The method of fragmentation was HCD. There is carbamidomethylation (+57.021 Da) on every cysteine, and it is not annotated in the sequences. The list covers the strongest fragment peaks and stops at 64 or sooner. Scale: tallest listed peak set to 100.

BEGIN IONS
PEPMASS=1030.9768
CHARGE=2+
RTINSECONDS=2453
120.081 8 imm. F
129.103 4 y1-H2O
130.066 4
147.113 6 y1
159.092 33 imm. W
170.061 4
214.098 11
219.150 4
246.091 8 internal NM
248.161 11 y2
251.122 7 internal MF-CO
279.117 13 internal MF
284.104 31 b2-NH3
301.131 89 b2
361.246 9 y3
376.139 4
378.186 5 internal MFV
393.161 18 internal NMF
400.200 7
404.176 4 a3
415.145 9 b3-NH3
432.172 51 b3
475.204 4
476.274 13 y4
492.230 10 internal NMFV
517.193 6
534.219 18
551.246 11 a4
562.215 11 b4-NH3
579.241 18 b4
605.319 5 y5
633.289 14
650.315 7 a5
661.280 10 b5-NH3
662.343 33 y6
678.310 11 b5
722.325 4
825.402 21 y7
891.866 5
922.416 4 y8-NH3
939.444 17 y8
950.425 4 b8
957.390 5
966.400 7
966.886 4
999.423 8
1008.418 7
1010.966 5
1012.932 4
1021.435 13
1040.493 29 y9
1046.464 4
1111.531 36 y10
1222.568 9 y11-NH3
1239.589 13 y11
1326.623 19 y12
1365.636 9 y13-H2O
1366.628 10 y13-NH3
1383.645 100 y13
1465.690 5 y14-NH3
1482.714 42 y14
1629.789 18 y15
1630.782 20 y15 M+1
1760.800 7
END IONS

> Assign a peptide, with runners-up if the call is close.
WNMFVGSQATNYGEDLTK
Estimated probability: 0.99

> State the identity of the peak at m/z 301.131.
m/z 301.131 is b2: the first 2 residues (WN), charge 1+.